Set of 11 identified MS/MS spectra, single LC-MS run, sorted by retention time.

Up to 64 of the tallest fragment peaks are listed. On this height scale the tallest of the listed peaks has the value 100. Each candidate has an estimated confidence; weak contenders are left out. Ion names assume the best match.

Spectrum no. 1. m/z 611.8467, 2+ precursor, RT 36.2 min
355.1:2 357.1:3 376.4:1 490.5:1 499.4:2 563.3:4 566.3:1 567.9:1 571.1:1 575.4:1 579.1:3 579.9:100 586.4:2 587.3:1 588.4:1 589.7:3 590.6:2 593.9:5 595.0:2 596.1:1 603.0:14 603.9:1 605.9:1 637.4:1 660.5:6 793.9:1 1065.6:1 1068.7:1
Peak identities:
589.7 y3 +VNK(+229.16)
660.5 y4 +A
563.3 b3 +(+229.16)-AM(+15.99)D
603.0 precursor-H2O++
Sequence: (+229.16)-AM(+15.99)DAVNK(+229.16) (90%)
Mods: a TMT 6/10/11-plex tag on the N-terminus, oxidation on M2 and a TMT 6/10/11-plex tag on K7 | Error: -0.4 ppm | Matched intensity: 16% | Residues the ladder does not order: A1-D3, V5-K7

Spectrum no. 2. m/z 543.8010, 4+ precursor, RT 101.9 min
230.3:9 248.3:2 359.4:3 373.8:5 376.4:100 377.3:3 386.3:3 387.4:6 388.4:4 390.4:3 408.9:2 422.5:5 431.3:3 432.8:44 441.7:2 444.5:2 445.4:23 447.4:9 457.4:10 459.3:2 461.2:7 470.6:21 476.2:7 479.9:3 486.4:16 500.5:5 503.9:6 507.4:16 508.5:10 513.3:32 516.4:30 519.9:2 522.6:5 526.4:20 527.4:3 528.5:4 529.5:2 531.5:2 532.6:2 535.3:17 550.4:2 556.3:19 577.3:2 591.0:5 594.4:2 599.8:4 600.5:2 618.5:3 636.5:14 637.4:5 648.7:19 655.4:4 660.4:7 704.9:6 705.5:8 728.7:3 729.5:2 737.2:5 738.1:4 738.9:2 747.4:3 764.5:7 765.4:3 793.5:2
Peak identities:
376.4 y1 +K(+229.16)
507.4 y2 +M
636.5 y3 +E
764.5 y4 +Q
648.7 b10++
432.8 b10+++
470.6 b11+++ +L
747.4 y4-NH3
528.5 a3
513.3 b12+++ or b8-H2O++
377.3 y1 M+1
637.4 y3 M+1
765.4 y4 M+1
Sequence: (+229.16)-LRGTADVTHDLQEMK(+229.16) (99%)
Mods: a TMT 6/10/11-plex tag on the N-terminus and a TMT 6/10/11-plex tag on K15 | Error: -1.2 ppm | Matched intensity: 46% | Residues the ladder does not order: L1-D10

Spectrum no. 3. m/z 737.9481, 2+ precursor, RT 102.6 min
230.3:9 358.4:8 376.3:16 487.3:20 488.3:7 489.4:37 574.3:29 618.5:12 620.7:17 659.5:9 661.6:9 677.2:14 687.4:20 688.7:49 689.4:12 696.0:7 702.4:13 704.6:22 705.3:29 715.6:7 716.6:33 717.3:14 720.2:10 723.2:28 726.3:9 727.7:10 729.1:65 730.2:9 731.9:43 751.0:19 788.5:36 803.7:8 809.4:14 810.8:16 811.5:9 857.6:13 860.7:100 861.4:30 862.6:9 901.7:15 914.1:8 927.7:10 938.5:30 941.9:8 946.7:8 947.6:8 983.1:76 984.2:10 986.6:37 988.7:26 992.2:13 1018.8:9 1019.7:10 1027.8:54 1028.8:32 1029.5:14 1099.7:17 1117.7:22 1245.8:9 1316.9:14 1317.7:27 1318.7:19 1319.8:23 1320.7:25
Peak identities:
376.3 y1 +K(+229.16)
489.4 y2 +L
618.5 y3 +E
788.5 y5 +GL
901.7 y6 +L
988.7 y7 +S
1117.7 y8 +E
487.3 b2 +(+229.16)-QE
574.3 b3 +S
687.4 b4 +L
857.6 b6 +GL
986.6 b7 +E
1099.7 b8 +L
659.5 a4
358.4 b1 or y1-H2O
729.1 precursor-H2O++
488.3 b2 M+1
Sequence: (+229.16)-QESLGLELK(+229.16) (99%)
Mods: a TMT 6/10/11-plex tag on the N-terminus and a TMT 6/10/11-plex tag on K9 | Error: +0.5 ppm | Matched intensity: 29% | Residues the ladder does not order: G5-L6

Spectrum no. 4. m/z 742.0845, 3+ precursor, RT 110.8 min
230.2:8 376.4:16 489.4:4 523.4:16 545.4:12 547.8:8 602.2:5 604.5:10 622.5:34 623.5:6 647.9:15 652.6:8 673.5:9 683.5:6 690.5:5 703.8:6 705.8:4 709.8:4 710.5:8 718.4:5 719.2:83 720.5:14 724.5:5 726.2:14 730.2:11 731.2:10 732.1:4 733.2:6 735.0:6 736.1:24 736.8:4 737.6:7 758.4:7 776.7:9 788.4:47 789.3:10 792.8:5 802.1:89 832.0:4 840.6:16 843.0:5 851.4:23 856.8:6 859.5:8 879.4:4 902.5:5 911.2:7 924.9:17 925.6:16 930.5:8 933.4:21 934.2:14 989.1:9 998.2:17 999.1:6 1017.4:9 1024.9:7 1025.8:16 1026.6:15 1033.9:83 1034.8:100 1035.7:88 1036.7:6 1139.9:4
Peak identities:
376.4 y1 +K(+229.16)
523.4 y2 +F
622.5 y3 +V
737.6 y4 +D
547.8 y5++ +K(+229.16)
647.9 y7++ +SL
683.5 y8++ +A
719.2 y9++ +A
776.7 y10++ +D
840.6 y11++ +Q
933.4 y13++ +GE
545.4 b3 +(+229.16)-EGE
673.5 b4 +Q
788.4 b5 +D
859.5 b6 +A
930.5 b7 +A
1017.4 b8 +S
802.1 b11++ +LK(+229.16)D
851.4 b12++ +V
720.5 y4-NH3
604.5 y3-H2O or y6++
924.9 b13++ or y13-H2O++
623.5 y3 M+1
789.3 b5 M+1
Sequence: (+229.16)-EGEQDAASLK(+229.16)DVFK(+229.16) (99%)
Mods: a TMT 6/10/11-plex tag on the N-terminus, a TMT 6/10/11-plex tag on K10 and a TMT 6/10/11-plex tag on K14 | Error: -1.7 ppm | Matched intensity: 47% | Residues the ladder does not order: G2-E3

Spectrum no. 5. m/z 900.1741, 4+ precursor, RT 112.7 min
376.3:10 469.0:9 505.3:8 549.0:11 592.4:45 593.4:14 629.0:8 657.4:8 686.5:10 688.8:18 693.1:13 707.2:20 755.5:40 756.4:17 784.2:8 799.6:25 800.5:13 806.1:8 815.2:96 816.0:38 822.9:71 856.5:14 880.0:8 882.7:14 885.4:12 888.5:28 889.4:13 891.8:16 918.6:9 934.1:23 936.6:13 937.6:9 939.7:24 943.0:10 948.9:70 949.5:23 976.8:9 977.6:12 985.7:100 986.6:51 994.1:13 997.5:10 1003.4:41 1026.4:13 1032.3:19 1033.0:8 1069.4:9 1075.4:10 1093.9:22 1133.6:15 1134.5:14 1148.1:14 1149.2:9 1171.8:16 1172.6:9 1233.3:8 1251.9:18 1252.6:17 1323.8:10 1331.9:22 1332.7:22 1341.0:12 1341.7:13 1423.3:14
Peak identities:
376.3 y1 +K(+229.16)
505.3 y2 +E
592.4 y3 +S
755.5 y4 +Y
918.6 y5 +Y
1133.6 y7 +TN
985.7 y13++
1093.9 y15++ +TD
1171.8 y17++ +GV
1251.9 y18++ +C(+57.02)
934.1 y20+++ +HC(+57.02)
686.5 b4
799.6 b5 +L
936.6 b6 +H
469.0 b6++
549.0 b7++ +C(+57.02)
629.0 b8++ +C(+57.02)
707.2 b10++ +GV
815.2 b12++ +TD
784.2 b17+++
1233.3 b18++ +D
1341.0 b20++ +TN
948.9 b21+++ +Y
806.1 b12-H2O++
657.4 b9++ or y13+++
1032.3 b15++ or y6
1331.9 y19++ or b20-H2O++
593.4 y3 M+1
756.4 y4 M+1
800.5 b5 M+1
937.6 b6 M+1
Sequence: (+229.16)-IQNTLHC(+57.02)C(+57.02)GVTDYRDWTDTNYYSEK(+229.16) (99%)
Mods: a TMT 6/10/11-plex tag on the N-terminus, carbamidomethylation on C7, carbamidomethylation on C8 and a TMT 6/10/11-plex tag on K25 | Error: -0.9 ppm | Matched intensity: 54% | Residues the ladder does not order: I1-T4, G9-V10, T11-D12, Y13-T17, T19-N20

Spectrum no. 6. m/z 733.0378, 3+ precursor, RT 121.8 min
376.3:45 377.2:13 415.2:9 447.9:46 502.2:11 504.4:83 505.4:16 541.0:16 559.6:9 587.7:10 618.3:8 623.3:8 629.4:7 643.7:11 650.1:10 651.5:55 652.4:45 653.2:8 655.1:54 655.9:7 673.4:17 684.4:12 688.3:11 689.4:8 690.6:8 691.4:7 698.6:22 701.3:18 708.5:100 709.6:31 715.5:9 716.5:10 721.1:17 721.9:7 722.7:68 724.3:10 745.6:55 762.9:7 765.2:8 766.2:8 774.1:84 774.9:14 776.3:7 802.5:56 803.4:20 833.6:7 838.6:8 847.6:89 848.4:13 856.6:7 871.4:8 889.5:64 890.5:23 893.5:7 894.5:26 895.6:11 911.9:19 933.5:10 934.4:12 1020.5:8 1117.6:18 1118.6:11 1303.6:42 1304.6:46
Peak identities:
376.3 y1 +K(+229.16)
504.4 y2 +Q
651.5 y3 +F
708.5 y4 +G
894.5 y5 +W
447.9 y5++
541.0 y7++ +GE
655.1 y9++ +PM
698.6 y10++ +S
762.9 y11++ +E
673.4 b4
802.5 b5 +E
889.5 b6 +S
1117.6 b8 +PM
559.6 b8++
587.7 b9++ +G
1303.6 b10 +E
745.6 b11++ +W
774.1 b12++ +G
847.6 b13++ +F
911.9 b14++ +Q
871.4 b6-H2O
838.6 b13-H2O++
377.2 y1 M+1
505.4 y2 M+1
709.6 y4 M+1
803.4 b5 M+1
890.5 b6 M+1
895.6 y5 M+1
1118.6 b8 M+1
Sequence: (+229.16)-NESLESPMGEWGFQK(+229.16) (99%)
Mods: a TMT 6/10/11-plex tag on the N-terminus and a TMT 6/10/11-plex tag on K15 | Error: -0.5 ppm | Matched intensity: 70% | Residues the ladder does not order: N1-L4, P7-M8

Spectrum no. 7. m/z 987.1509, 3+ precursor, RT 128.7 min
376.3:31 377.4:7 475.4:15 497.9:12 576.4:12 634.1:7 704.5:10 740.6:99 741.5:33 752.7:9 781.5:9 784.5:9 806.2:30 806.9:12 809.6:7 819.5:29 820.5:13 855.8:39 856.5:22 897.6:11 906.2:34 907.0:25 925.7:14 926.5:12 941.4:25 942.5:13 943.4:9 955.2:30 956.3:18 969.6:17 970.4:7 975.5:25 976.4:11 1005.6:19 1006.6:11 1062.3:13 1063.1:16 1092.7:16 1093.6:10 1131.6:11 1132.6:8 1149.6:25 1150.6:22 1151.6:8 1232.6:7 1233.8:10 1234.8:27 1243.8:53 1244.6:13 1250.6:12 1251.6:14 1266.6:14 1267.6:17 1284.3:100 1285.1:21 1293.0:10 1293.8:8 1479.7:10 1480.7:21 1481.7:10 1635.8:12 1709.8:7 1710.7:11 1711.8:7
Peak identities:
376.3 y1 +K(+229.16)
475.4 y2 +V
576.4 y3 +T
704.5 y4 +Q
819.5 y5 +D
1005.6 y6 +W
1092.7 y7 +S
1149.6 y8 +G
1250.6 y9 +T
1480.7 y11 +MV
781.5 b4
941.4 b5 +C(+57.02)
1266.6 b8 +PEV
634.1 b8++
1479.7 b10 +NV
740.6 b10++
806.2 b11++ +M
1709.8 b12 +V
855.8 b12++
906.2 b13++ +T
1293.0 b20++
1131.6 y8-H2O
1232.6 y9-H2O
925.7 b14-H2O++
377.4 y1 M+1
820.5 y5 M+1
942.5 b5 M+1
1006.6 y6 M+1
1093.6 y7 M+1
1150.6 y8 M+1
1481.7 y11 M+1
Sequence: (+229.16)-C(+57.02)VEYC(+57.02)PEVNVMVTGSWDQTVK(+229.16) (99%)
Mods: a TMT 6/10/11-plex tag on the N-terminus, carbamidomethylation on C1, carbamidomethylation on C5 and a TMT 6/10/11-plex tag on K21 | Error: -0.8 ppm | Matched intensity: 49% | Residues the ladder does not order: C1-Y4, P6-V8, N9-V10

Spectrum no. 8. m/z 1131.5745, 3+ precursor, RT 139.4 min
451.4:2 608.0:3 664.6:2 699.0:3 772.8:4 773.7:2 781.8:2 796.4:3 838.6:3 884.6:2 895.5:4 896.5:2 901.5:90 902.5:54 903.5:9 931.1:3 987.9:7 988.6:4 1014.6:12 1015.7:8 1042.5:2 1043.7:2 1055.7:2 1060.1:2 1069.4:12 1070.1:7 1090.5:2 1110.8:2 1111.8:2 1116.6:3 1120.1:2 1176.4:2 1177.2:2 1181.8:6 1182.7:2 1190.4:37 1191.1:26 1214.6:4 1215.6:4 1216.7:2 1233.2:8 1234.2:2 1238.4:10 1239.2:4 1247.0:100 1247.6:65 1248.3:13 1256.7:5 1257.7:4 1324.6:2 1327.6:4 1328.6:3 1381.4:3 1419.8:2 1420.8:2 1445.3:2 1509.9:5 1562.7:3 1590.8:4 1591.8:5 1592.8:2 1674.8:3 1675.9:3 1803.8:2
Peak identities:
901.5 y6
451.4 y6++
1014.6 y7 +L
1256.7 y9 +EL
1419.8 y10 +Y
1590.8 y12 +GN
796.4 b5
895.5 b6 +V
1042.5 b7 +F
1214.6 b9 +GD
608.0 b9++
1327.6 b10 +I
1674.8 b13 +SFL
1069.4 b17++
1190.4 b19++ +EL
1247.0 b20++ +L
1060.1 b17-H2O++
896.5 b6 M+1
902.5 y6 M+1
1015.7 y7 M+1
1043.7 b7 M+1
1257.7 y9 M+1
1328.6 b10 M+1
1420.8 y10 M+1
1675.9 b13 M+1
Sequence: (+229.16)-EGQHDVFGDISFLQGNYELLPGNQEK(+229.16) (90%)
Mods: a TMT 6/10/11-plex tag on the N-terminus and a TMT 6/10/11-plex tag on K26 | Error: -2.2 ppm | Matched intensity: 61% | Residues the ladder does not order: E1-D5, G8-D9, S11-L13, G15-N16, E18-L19, P21-K26

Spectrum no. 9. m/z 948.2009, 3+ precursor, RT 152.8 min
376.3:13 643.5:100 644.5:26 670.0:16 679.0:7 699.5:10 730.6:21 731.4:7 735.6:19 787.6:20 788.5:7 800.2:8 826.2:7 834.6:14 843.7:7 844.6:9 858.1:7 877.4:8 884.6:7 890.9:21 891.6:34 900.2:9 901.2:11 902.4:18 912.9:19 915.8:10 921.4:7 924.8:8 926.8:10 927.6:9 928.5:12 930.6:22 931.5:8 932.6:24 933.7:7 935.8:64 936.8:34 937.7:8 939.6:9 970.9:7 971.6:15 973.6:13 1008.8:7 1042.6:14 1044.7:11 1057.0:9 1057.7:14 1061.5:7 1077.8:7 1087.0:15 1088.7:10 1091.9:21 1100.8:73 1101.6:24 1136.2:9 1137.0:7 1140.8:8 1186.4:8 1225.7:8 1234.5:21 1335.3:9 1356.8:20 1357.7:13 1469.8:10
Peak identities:
376.3 y1 +K(+229.16)
643.5 y4 +PGL
730.6 y5 +S
787.6 y6 +G
902.4 y7 +D
973.6 y8 +A
1044.7 y9 +A
699.5 b4
1356.8 b10
1469.8 b11 +I
800.2 b12++ +E
843.7 b13++ +S
900.2 b14++ +L
935.8 b15++ +A
1057.0 b18++ +ADG
1100.8 b19++ +S
884.6 y7-H2O
834.6 b13-H2O++
926.8 b15-H2O++
644.5 y4 M+1
731.4 y5 M+1
788.5 y6 M+1
1357.7 b10 M+1
Sequence: (+229.16)-ENLILQETSVIESLAADGSPGLK(+229.16) (90%)
Mods: a TMT 6/10/11-plex tag on the N-terminus and a TMT 6/10/11-plex tag on K23 | Error: +2.4 ppm | Matched intensity: 48% | Residues the ladder does not order: E1-I4, L5-V10, P20-L22

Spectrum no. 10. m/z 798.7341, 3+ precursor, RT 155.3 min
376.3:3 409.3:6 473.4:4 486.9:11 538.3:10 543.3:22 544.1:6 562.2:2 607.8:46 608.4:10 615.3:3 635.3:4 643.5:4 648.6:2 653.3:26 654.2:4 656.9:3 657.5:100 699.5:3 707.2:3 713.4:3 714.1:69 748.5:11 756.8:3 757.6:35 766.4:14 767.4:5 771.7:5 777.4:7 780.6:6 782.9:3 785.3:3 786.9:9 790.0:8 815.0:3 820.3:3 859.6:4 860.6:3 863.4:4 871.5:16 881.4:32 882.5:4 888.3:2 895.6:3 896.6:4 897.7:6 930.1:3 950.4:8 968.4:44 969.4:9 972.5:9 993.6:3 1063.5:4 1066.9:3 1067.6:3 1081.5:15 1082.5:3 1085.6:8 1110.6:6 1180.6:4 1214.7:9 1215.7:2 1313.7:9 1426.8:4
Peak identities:
409.3 y3 +M(+15.99)SR
538.3 y4 +E
653.3 y5 +D
766.4 y6 +I
881.4 y7 +D
968.4 y8 +S
1081.5 y9 +L
1180.6 y10 +V
615.3 b4
859.6 b6 +ED
972.5 b7 +L
486.9 b7++
1085.6 b8 +L
543.3 b8++
1214.7 b9 +E
607.8 b9++
1313.7 b10 +V
657.5 b10++
1426.8 b11 +L
714.1 b11++
757.6 b12++ +S
815.0 b13++ +D
871.5 b14++ +I
993.6 b16++ +DE
1110.6 b18++ +M(+15.99)S
635.3 y5-H2O
863.4 y7-H2O
950.4 y8-H2O
1063.5 y9-H2O
1067.6 b8-H2O
748.5 b12-H2O++
654.2 y5 M+1
767.4 y6 M+1
860.6 b6 M+1
882.5 y7 M+1
969.4 y8 M+1
1082.5 y9 M+1
1215.7 b9 M+1
Sequence: (+229.16)-GQTVEDLLEVLSDIDEM(+15.99)SR (99%)
Mods: a TMT 6/10/11-plex tag on the N-terminus and oxidation on M17 | Error: -1.3 ppm | Matched intensity: 84% | Residues the ladder does not order: G1-V4, E5-D6, M17-S18

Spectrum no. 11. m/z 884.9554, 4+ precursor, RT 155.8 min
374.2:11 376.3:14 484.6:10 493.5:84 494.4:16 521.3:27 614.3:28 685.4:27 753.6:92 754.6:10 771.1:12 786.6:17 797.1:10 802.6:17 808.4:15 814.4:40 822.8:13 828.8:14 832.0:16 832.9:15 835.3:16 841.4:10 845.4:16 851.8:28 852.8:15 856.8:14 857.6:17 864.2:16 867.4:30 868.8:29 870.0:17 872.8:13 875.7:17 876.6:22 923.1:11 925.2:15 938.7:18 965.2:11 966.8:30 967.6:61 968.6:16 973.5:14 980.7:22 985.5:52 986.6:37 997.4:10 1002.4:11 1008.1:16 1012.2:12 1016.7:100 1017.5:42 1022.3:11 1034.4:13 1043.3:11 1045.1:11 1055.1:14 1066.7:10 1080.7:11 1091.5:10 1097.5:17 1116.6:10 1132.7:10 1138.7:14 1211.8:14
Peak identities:
376.3 y1 +K(+229.16)
985.5 y7
493.5 y7++
1132.7 y8 +F
753.6 y11++ +PFE
1043.3 y16++
967.6 b7
1080.7 b8 +L
938.7 b14++
966.8 b15++ +G
1016.7 b16++ +V
1138.7 b18++ +PF
968.6 b7 M+1
Sequence: (+229.16)-DNNPVVVLENELM(+15.99)YGVPFEFPPEAQSK(+229.16) (90%)
Mods: a TMT 6/10/11-plex tag on the N-terminus, oxidation on M13 and a TMT 6/10/11-plex tag on K27 | Error: -0.7 ppm | Matched intensity: 37% | Residues the ladder does not order: D1-V7, E9-E11, L12-Y14, P17-F18, P21-S26

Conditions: The sample was taken from Homo sapiens. The peptides come from proteins digested with trypsin. How were the spectra acquired? On Orbitrap Fusion Lumos, using CID. Fragments were measured at unit resolution, so match them within 0.5 m/z.